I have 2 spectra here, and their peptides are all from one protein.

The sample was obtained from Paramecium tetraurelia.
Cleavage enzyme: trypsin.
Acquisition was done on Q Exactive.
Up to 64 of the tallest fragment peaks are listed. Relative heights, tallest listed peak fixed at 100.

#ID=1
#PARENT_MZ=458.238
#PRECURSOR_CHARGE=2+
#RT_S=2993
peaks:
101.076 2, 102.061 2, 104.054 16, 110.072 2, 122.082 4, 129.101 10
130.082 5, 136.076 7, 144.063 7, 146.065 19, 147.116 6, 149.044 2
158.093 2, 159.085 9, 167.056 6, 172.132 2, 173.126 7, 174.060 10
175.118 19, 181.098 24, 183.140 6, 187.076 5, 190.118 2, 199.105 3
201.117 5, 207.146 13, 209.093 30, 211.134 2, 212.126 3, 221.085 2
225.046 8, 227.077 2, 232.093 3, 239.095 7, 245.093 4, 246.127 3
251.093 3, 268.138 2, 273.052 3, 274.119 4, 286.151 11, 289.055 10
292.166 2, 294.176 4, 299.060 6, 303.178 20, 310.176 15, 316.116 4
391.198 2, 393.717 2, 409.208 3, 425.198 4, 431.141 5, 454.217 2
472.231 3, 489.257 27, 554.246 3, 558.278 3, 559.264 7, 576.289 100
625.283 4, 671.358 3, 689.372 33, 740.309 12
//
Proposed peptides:
#1 EPISWQR | 99%
Peak annotations: y1 +R 175.12 | y2 +Q 303.18 | y3 +W 489.26 | y4 +S 576.29 | y5 +I 689.37 | y6 2+ +P 393.72 | y1-NH3 158.09 | y2-NH3 286.15 | y3-NH3 472.23 | y4-H2O 558.28 | y4-NH3 559.26 | y5-H2O 671.36 | b2-H2O 209.09 | b4-H2O 409.21 | a2 199.11 | int. SW 274.12

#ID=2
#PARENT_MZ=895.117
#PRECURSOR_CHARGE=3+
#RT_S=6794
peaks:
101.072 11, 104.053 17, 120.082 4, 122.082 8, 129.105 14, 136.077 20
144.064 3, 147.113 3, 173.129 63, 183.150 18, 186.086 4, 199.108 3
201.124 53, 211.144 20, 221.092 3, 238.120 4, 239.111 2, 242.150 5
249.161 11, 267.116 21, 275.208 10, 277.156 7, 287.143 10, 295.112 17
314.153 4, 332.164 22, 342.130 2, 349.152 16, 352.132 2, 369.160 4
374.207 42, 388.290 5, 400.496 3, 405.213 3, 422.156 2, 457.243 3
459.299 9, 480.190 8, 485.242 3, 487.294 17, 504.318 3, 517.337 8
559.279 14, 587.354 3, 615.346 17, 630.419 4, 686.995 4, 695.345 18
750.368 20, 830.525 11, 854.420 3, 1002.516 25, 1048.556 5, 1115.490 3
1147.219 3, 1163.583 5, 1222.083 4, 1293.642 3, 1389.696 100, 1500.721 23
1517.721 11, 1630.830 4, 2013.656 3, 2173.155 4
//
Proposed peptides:
#1 SIMYGQPIYIQPEDCDSLLEIKK | 99%
Peak annotations: y1 +K 147.11 | y2 +K 275.21 | y3 +I 388.29 | y4 +E 517.34 | y5 +L 630.42 | y7 +SL 830.53 | y9 +CD 1048.56 | y10 +D 1163.58 | y12 +PE 1389.70 | y12 2+ 695.35 | y14 +IQ 1630.83 | y17 2+ +PIY 1002.52 | b2 +SI 201.12 | b3 +M 332.16 | y13-NH3 1500.72 | y13-H2O 2+ 750.37 | b3-H2O 314.15 | a2 173.13 | int. PI-CO 183.15 | int. GQ 186.09 | int. PI 211.14 | int. YG 221.09 | int. IQ 242.15 | int. IY-CO 249.16 | int. MY-CO 267.12 | int. IY 277.16 | int. MY 295.11 | int. PED 342.13 | int. YGQ 349.15 | int. MYG 352.13 | int. PIY 374.21 | int. YIQ 405.21 | int. MYGQ 480.19 | int. PIYI 487.29 | int. PIYIQ 615.35 | imm Q 101.07 | imm M 104.05 | imm Y 136.08

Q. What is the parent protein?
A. KOW domain-containing protein (GSPATT00023145001, A0E3V5).

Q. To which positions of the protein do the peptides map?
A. SIMYGQPIYIQPEDCDSLLEIKK (164-186), EPISWQR (235-241).

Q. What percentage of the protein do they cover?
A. Sequence coverage: 30/604 residues, 5%.